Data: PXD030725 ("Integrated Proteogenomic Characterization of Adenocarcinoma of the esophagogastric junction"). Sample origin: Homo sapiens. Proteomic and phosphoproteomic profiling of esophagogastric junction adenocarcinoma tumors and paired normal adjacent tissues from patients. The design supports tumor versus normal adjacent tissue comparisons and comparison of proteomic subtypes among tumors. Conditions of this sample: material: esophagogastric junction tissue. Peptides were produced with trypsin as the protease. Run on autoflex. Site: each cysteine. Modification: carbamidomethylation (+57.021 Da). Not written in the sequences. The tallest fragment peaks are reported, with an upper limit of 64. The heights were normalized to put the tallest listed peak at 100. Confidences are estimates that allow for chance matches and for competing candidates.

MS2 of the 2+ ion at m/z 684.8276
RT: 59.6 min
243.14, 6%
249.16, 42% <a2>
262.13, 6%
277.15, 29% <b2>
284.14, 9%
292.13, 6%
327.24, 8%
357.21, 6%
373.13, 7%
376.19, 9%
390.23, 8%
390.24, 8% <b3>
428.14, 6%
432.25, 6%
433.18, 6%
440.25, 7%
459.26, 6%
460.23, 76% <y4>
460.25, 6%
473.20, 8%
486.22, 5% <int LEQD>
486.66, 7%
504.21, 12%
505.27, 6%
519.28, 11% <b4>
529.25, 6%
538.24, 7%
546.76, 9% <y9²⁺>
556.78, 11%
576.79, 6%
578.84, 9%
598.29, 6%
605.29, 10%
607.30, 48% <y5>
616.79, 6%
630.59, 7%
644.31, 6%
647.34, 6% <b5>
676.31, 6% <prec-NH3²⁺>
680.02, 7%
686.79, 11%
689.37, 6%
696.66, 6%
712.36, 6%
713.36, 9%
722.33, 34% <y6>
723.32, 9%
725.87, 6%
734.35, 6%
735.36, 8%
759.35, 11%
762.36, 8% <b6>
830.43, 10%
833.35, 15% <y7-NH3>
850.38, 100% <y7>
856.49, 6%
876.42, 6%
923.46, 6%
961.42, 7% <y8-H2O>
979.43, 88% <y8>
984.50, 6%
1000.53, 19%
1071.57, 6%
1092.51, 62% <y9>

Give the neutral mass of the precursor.
It comes to 1367.641 Da, via (m/z − 1.00728) × 2.

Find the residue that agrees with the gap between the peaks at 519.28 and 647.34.
The gap equals 128.06 and corresponds to glutamine (Q), which has a residue mass of 128.06.

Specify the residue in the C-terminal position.
The residue is arginine (R).

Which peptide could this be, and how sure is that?
YLLEQDFPGMR
Conf.: confident, 99%

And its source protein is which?
EH domain-containing protein 3 (EHD3, Q9NZN3), residues 77 to 87 (shared; other genes: 1).